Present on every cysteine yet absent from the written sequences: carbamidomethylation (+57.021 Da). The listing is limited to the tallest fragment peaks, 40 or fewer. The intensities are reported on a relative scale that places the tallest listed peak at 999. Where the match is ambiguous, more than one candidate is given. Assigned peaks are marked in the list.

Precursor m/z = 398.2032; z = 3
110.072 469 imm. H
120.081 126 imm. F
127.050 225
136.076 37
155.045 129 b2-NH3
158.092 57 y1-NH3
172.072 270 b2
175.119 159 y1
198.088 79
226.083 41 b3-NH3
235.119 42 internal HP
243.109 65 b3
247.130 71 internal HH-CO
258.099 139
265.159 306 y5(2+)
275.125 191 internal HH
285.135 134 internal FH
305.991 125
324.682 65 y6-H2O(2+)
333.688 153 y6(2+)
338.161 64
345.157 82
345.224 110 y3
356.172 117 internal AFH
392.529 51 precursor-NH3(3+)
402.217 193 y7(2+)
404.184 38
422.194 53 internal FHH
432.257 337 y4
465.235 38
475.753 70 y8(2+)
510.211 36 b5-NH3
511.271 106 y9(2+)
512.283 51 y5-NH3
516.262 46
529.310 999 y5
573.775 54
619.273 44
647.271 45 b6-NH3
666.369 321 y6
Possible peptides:
  GNAFHHPSAVR (99%)
Mods: none
Molecular formula: C52H77N19O14
Mass error: -1.6 ppm
Cleavages seen: 8 of 10
From protein: Forkhead box protein N2 (FOXN2, P32314)
Position in protein: 275-285
Species: Homo sapiens
Measured neutral mass: 1191.588 Da

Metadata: Sample species: Homo sapiens. MS/MS fragmentation: HCD.